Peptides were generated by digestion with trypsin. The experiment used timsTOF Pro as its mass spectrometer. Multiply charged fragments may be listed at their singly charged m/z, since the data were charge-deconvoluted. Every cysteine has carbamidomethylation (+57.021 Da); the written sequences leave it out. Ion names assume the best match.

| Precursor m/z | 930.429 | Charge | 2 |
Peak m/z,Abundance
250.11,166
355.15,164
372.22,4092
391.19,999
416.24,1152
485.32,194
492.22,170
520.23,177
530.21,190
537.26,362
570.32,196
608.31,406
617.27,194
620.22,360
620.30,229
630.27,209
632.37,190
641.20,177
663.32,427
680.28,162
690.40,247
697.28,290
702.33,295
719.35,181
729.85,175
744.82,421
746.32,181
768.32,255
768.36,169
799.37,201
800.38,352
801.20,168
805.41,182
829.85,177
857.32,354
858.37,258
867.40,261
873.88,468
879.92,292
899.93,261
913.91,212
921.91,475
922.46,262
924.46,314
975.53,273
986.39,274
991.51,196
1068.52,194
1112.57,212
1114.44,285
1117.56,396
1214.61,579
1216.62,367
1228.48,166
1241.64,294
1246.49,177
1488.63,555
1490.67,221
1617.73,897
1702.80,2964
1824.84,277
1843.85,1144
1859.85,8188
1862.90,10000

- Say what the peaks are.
  y4 372.22
y5 485.32
y6 632.37
y10 975.53
y11 1112.57
y15 1617.73
y16++ 873.88
b5 620.22
b8 986.39
b9 1114.44
b11 1228.48
b13 1488.63
b13++ 744.82
y15-H2O++ 800.38
prec-NH3++ 921.91
prec 1859.85

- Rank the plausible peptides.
  IECGCQHTQGGFIPAGK (near certain)

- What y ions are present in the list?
  y4, y5, y6, y10, y11, y15 and y16.

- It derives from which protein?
  Zonadhesin (Zan, O88799), residues 2516 to 2532; it is shared, with other genes numbering 1.

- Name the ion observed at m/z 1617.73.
  m/z 1617.73, ion y15, the last 15 residues (CGCQHTQGGFIPAGK), charge 1+.